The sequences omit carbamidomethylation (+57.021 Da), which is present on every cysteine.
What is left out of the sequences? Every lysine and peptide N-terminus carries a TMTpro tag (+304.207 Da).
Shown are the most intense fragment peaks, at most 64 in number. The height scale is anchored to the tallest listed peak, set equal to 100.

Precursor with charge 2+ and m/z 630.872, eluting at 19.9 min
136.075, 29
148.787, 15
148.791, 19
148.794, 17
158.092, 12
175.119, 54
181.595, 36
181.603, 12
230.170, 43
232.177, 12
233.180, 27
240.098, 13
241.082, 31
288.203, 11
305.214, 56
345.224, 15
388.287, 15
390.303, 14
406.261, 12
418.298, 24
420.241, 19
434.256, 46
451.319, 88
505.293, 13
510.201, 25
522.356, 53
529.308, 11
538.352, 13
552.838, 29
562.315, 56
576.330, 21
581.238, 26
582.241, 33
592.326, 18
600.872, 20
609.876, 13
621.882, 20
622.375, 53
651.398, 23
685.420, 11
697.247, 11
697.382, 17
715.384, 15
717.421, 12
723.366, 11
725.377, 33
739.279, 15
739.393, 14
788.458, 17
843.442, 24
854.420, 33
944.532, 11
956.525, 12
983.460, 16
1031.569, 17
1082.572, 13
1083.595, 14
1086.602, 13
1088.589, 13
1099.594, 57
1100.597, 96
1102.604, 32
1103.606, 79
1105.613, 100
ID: IQNGAQGIR
Probability correct: 90%
Close rivals: -
Modifications: only the fixed ones; Molecular formula: C47[13C]7H94N16[15N]2O16; Intensity explained: 15%; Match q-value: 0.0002; Source protein: Heterogeneous nuclear ribonucleoprotein H (Hnrnph1, O35737); Precursor neutral mass: 1259.729 Da
Peak identities:
136.075, 29 unknown
148.787, 15 unknown
148.791, 19 unknown
148.794, 17 unknown
158.092, 12 y1-NH3
175.119, 54 y1
181.595, 36 unknown
181.603, 12 unknown
230.170, 43 unknown
232.177, 12 unknown
233.180, 27 unknown
240.098, 13 unknown
241.082, 31 unknown
288.203, 11 y2
305.214, 56 tag ion
345.224, 15 y3
388.287, 15 unknown
390.303, 14 a1
406.261, 12 unknown
418.298, 24 b1
420.241, 19 unknown
434.256, 46 unknown
451.319, 88 unknown
505.293, 13 unknown
510.201, 25 unknown
522.356, 53 unknown
529.308, 11 unknown
538.352, 13 unknown
552.838, 29 unknown
562.315, 56 unknown
576.330, 21 unknown
581.238, 26 unknown
582.241, 33 unknown
592.326, 18 unknown
600.872, 20 unknown
609.876, 13 unknown
621.882, 20 unknown
622.375, 53 unknown
651.398, 23 unknown
685.420, 11 unknown
697.247, 11 unknown
697.382, 17 unknown
715.384, 15 y7
717.421, 12 b4
723.366, 11 unknown
725.377, 33 unknown
739.279, 15 unknown
739.393, 14 unknown
788.458, 17 b5
843.442, 24 y8
854.420, 33 unknown
944.532, 11 unknown
956.525, 12 unknown
983.460, 16 unknown
1031.569, 17 unknown
1082.572, 13 unknown
1083.595, 14 unknown
1086.602, 13 unknown
1088.589, 13 unknown
1099.594, 57 unknown
1100.597, 96 unknown
1102.604, 32 unknown
1103.606, 79 unknown
1105.613, 100 unknown

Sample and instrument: Organism of origin: Mus musculus. The sample: material: liver; mixed channels: liver from 8 mouse strains (129S1/SvImJ, A/J, C57BL/6J, CAST/EiJ, NOD/ShiLtJ, NZO/HlLtJ, PWK/PhJ, WSB/EiJ). The digest was prepared with trypsin. Precursors were fragmented using HCD; instrument: Orbitrap Eclipse.